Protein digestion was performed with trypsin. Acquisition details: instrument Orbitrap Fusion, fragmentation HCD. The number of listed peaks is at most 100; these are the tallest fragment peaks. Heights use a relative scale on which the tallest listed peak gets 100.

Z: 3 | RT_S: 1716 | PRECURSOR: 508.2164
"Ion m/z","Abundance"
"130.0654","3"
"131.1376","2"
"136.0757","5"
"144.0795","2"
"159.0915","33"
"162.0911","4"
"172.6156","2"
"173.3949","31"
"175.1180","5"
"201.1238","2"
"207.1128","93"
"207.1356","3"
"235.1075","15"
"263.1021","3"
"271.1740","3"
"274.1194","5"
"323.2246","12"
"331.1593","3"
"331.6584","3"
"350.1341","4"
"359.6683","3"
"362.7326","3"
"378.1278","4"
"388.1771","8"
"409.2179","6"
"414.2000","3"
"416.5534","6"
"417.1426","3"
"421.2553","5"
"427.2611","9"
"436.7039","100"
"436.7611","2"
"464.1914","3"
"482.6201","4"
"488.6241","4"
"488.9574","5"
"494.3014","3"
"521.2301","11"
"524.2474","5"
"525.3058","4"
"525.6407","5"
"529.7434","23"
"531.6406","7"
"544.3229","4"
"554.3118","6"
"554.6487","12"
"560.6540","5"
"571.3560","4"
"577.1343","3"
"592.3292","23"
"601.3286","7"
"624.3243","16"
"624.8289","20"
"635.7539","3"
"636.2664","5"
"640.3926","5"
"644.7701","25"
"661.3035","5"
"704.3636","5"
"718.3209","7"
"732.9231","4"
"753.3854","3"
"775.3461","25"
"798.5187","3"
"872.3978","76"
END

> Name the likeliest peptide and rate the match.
{"SFDDWPGGHDAYR": "99%"}

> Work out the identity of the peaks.
175.1180 = y1; 409.2179 = y3; 524.2474 = y4; 661.3035 = y5; 331.1593 = y5(2+); 718.3209 = y6; 359.6683 = y6(2+); 775.3461 = y7; 388.1771 = y7(2+); 872.3978 = y8; 436.7039 = y8(2+); 529.7434 = y9(2+); 644.7701 = y11(2+); 235.1075 = b2; 350.1341 = b3; 521.2301 = y9-NH3(2+); 207.1128 = a2; 263.1021 = internal FD; 378.1278 = internal FDD; 417.1426 = internal DDW; 464.1914 = internal PGGHD; 136.0757 = Y immonium; 159.0915 = W immonium

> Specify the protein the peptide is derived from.
Phosphoribosylaminoimidazole-succinocarboxamide synthase (purC2, A0A0D8FVF3), residues 276 to 288.

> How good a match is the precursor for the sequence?
The computed m/z is 508.2164; the error is therefore 0.0 ppm.

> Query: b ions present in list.
b2 and b3.

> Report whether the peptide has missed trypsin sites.
No site was missed.